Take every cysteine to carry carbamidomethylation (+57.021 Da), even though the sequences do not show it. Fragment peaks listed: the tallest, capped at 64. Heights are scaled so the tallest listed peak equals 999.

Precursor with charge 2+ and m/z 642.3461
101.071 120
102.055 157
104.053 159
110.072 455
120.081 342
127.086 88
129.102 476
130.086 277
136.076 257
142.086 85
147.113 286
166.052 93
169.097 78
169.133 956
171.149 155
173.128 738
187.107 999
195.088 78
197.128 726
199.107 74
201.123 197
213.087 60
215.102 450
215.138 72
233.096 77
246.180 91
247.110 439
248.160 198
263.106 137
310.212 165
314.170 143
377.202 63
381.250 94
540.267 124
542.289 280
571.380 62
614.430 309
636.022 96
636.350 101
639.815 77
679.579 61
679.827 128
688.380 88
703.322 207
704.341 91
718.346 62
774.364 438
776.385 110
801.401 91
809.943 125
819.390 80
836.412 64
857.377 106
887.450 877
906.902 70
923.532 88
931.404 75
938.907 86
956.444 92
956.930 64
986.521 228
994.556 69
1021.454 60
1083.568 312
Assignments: 102.055 (immonium E) | 129.102 (y1-H2O) | 130.086 (y1-NH3) | 136.076 (immonium Y) | 147.113 (y1) | 173.128 (a2) | 201.123 (b2) | 248.160 (y2) | 310.212 (internal IPV) | 377.202 (y3) | 381.250 (internal PVIA) | 540.267 (y4) | 542.289 (y9^2) | 703.322 (y5) | 774.364 (y6) | 887.450 (y7) | 986.521 (y8) | 1083.568 (y9)
Peptide call: SIPVIAYYETK
Posterior probability: 99%
Alternative assignments: nothing close
Modifications: none
Monoisotopic mass: 1282.6809 Da
Precursor error: -2.5 ppm
Bonds covered: 9 of 10
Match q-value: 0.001
Protein: Adenylate kinase isoenzyme 5 (AK5, Q9Y6K8)
Location: 525-535
Neutral mass: 1282.678 Da

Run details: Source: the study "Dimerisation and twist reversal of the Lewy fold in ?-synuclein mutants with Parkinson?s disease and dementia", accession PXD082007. The origin of the sample is Homo sapiens. Sample conditions: material: brain; extract: sarkosyl-insoluble fraction; method: label-free LC-MS/MS, Q Exactive Plus. The proteins were cleaved with trypsin. Note that fragmentation was by HCD.